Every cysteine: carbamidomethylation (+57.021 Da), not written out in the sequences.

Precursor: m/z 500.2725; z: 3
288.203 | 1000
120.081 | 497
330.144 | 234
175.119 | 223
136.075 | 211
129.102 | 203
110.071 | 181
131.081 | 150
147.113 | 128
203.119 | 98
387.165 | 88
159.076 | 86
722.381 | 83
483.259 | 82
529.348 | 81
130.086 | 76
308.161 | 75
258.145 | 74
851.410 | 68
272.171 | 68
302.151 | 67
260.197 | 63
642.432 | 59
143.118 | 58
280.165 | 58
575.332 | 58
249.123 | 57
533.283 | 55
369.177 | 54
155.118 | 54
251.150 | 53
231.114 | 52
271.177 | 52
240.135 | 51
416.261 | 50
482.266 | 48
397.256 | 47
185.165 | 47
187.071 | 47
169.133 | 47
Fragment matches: 110.07 imm(H), 129.10 y1-H2O+, 130.09 y1-NH3+, 131.08 a2+, 147.11 y1+, 159.08 b2+, 240.14 b3-H2O+, 258.15 b3+, 260.20 y2+, 397.26 y3+
Match: SAVMSTGNQLLHLK - fairly confident, 90%
Modifications: none | Error: -1.1 ppm | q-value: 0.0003 | Organism: Mus musculus | Measured neutral mass: 1497.796 Da | Residues whose order the peaks leave open: S1-A2, M4-L11

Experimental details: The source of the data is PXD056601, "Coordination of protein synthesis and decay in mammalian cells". Source species: Mus musculus. The proteins were cleaved with trypsin. How were the spectra acquired? On Orbitrap Exploris 480, using HCD.